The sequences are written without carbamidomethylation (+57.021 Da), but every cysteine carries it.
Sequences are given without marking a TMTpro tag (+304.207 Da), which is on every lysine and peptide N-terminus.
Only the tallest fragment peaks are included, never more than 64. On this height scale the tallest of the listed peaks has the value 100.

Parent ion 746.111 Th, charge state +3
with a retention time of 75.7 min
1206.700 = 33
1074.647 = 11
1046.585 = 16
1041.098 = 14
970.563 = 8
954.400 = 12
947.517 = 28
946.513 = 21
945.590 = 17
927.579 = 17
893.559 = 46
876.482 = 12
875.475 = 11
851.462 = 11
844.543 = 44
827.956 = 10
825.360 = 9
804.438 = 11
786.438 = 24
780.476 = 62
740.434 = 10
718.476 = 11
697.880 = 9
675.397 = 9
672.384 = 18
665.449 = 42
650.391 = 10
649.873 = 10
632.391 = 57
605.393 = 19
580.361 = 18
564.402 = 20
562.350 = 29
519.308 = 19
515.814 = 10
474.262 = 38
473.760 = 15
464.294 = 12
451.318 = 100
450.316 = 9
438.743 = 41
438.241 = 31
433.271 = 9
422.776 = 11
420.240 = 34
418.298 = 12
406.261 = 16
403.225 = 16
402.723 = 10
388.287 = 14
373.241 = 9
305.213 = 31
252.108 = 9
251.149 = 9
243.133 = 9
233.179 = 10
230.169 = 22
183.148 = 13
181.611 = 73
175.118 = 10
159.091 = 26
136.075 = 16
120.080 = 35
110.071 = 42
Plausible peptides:
- DVLLVTFNHLDTIK | 99%
Chemical formula: C91[13C]14H172N20[15N]4O28
Theoretical neutral mass: 2235.3124 Da
Matched intensity: 50%
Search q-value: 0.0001
Protein: Protein OSCP1 (OSCP1, Q8WVF1)
Residues: 120-133
Organism: Homo sapiens
Neutral mass: 2235.311 Da
Order taken from the database: L4-V5, F7-N8
Labelled peaks:
y1 451.32
y2 564.40
y3 665.45
y4 780.48
y5 893.56
y6++ 515.81
b1 420.24
b2 519.31
b3 632.39
b5 844.54
b6 945.59
b8 1206.70
b9++ 672.38
b11++ 786.44
b6-H2O 927.58
b7-H2O 1074.65
b12-H2O++ 827.96
p-NH3+++ 740.43
int HL 251.15
int NH 252.11
imm. H 110.07
imm. F 120.08
whole tag 305.21

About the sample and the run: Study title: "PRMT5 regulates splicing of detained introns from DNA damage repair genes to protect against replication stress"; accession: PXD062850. Biological source: Homo sapiens. Sample conditions: material: Merkel cell carcinoma cells. Digestion protease: trypsin. Which instrument and fragmentation? Orbitrap Eclipse and HCD.